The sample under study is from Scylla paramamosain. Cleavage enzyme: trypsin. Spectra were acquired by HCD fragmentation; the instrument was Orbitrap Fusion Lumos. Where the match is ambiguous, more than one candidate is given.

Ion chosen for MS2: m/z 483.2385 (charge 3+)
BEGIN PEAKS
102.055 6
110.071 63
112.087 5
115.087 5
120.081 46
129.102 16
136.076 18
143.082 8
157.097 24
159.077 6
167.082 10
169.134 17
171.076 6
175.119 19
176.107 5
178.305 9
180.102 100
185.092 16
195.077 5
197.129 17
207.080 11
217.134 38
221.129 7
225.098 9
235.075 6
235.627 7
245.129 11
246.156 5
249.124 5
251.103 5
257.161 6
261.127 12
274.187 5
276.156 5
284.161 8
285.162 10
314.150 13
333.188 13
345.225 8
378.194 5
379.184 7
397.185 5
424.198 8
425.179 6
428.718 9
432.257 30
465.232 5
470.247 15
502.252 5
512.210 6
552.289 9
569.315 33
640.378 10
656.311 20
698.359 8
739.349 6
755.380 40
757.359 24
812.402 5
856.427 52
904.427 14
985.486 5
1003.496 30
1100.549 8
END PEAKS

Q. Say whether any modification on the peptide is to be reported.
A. Yes, the following: oxidation on M2.

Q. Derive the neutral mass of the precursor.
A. Result 1446.694 Da; calc: (m/z − 1.00728) × 3.

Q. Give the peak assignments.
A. 102.055 is imm(E), 110.071 is imm(H), 112.087 is imm(R-NH3), 120.081 is imm(F), 157.097 is int(SP-CO), 159.077 is int(TG), 167.082 is int(SP-H2O), 185.092 is int(SP), 197.129 is b2-CH4SO, 207.080 is int(M[Oxidation]S-CO), 217.134 is int(PF-CO), 221.129 is int(FT-CO), 225.098 is int(HS), 235.075 is int(M[Oxidation]S), 245.129 is int(PF), 249.124 is int(FT), 257.161 is y2-NH3, 261.127 is b2, 274.187 is y2, 276.156 is y5-H2O^2+, 284.161 is b3-CH4SO, 285.162 is y5^2+, 345.225 is y3, 378.194 is y7^2+, 425.179 is int(TGEH), 428.718 is y8^2+, 432.257 is y4, 502.252 is y9^2+, 552.289 is y5-NH3, 569.315 is y5, 698.359 is y6, 755.380 is y7, 856.427 is y8, 985.486 is y9-H2O, 1003.496 is y9, 1100.549 is y10

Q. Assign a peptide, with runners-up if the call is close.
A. LM[Oxidation]SPFTGEHSARV [98%]

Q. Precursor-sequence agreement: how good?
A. Using the theoretical m/z of 483.2381, one obtains an error of +0.8 ppm.

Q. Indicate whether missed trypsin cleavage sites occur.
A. 1 missed, following R12.

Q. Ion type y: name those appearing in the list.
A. y2, y3, y4, y5, y6, y7, y8, y9 and y10.